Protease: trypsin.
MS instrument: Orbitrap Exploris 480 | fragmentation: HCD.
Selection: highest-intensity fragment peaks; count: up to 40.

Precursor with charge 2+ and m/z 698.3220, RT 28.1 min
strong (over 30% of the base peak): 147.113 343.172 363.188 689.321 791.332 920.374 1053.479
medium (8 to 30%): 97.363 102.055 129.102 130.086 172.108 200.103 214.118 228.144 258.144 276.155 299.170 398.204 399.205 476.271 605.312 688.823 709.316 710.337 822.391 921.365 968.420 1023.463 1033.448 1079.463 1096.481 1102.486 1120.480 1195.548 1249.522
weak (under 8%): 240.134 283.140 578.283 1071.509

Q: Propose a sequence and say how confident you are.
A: RAN[Deamidated]GEFDELSEK [0.99]

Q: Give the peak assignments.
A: 147.113 [y1] | 276.155 [y2] | 363.188 [y3] | 476.271 [y4] | 605.312 [y5] | 1053.479 [y9] | 228.144 [b2] | 343.172 [b3] | 791.332 [b7] | 920.374 [b8] | 1033.448 [b9] | 1120.480 [b10] | 1249.522 [b11] | 129.102 [y1-H2O] | 130.086 [y1-NH3] | 258.144 [y2-H2O] | 1102.486 [b10-H2O] | 689.321 [p-H2O++] | 102.055 [immonium E]

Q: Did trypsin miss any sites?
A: Missed cleavages: 1; C-terminal to R1.

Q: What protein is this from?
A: DUF485 domain-containing protein (Pden_4212, A1B9T2), residues 84 to 95.